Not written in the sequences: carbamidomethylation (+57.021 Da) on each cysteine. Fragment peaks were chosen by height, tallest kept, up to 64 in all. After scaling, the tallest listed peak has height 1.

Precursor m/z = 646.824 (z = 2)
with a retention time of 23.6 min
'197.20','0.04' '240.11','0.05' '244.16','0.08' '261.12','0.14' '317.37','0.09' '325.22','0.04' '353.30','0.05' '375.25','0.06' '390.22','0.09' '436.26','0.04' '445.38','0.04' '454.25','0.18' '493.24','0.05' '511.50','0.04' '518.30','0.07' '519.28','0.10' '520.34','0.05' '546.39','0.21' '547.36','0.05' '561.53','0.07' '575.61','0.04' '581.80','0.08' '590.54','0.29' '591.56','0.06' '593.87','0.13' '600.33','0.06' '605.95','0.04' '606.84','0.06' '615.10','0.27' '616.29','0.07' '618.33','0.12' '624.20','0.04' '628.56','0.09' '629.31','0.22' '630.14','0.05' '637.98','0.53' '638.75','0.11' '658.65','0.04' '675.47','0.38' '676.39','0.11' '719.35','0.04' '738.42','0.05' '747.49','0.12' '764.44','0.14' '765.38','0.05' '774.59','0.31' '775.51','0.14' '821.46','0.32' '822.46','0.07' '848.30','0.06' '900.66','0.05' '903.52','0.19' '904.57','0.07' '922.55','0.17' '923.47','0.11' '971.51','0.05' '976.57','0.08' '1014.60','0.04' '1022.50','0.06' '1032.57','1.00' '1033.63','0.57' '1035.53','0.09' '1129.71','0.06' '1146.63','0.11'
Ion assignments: 1032.57 is y9; 1033.63 is y9 M+1; 637.98 is precursor-H2O 2+; 675.47 is y6; 774.59 is y7; 590.54 is y10 2+; 546.39 is y5; 903.52 is y8; 261.12 is b2; 775.51 is y7 M+1; 618.33 is b5; 747.49 is b6; 1146.63 is b10; 676.39 is y6 M+1; 519.28 is b4; 390.22 is b3; 317.37 is y3; 244.16 is b2-NH3; 976.57 is b8; 904.57 is y8 M+1; 600.33 is b5-H2O; 848.30 is b7; 1129.71 is b10-NH3; 547.36 is y5 M+1; 445.38 is y4; 719.35 is a6; 1014.60 is y9-H2O
Plausible peptides: {"LM[+15.9949]EEVETQGLK": "99%"}
Modifications: oxidation on M2 | Formula: C54H93N13O21S | Explained intensity: 61% | Cleavages seen: 9 of 10 | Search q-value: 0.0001 | Organism: Eubacterium limosum | Neutral mass: 1291.633 Da | Stretches of unproven order: G9-L10

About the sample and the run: The sample was prepared from Eubacterium limosum. Sample conditions: strain: ATCC 8486; genome: CP019962.1; material: cells; treatment: gamma-butyrobetaine as growth substrate; dose: 50 mM; medium: defined anaerobic low salt medium. Protease: trypsin. Note that the instrument was Orbitrap Fusion. Fragment tolerance: 0.5 m/z.